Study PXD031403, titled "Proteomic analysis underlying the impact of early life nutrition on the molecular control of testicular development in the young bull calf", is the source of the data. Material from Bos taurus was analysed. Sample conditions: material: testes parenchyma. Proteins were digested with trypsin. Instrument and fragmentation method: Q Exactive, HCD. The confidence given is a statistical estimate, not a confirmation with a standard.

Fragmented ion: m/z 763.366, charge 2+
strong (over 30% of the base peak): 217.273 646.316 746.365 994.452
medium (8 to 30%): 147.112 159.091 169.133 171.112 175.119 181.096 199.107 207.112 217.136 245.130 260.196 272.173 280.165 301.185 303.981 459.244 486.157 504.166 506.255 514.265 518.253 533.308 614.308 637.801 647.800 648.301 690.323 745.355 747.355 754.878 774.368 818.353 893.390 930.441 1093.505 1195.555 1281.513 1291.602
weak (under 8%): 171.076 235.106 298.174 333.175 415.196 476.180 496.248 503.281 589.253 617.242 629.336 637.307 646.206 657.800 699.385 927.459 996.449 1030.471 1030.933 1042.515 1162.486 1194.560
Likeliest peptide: FSPTVTM(+15.99)VEGQGEK (prob. 99%)
Modifications: oxidation on M7
Calculated mass: 1524.7130 Da
Matched intensity: 41%
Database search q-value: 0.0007
Source protein: Complement factor properdin (CFP, Q17QC8)
Location: 414-427
Protein's organism: Bos taurus
Residues whose order the peaks leave open: F1-S2, V8-E9, G10-Q11, G12-E13
Assigned peaks: 147.112 (y1); 207.112 (a2); 235.106 (b2); 280.165 (internal-PTV-H2O); 298.174 (internal-PTV); 333.175 (y3); 415.196 (b4-H2O); 514.265 (b5-H2O); 518.253 (y5); 614.308 (y12-CH4SO²⁺); 637.307 (y12-H2O²⁺); 637.801 (y12-NH3²⁺); 646.316 (y12²⁺); 746.365 (y7); 893.390 (y8); 994.452 (y9); 1093.505 (y10); 1194.560 (y11); 1195.555 (y11+i); 1291.602 (y12)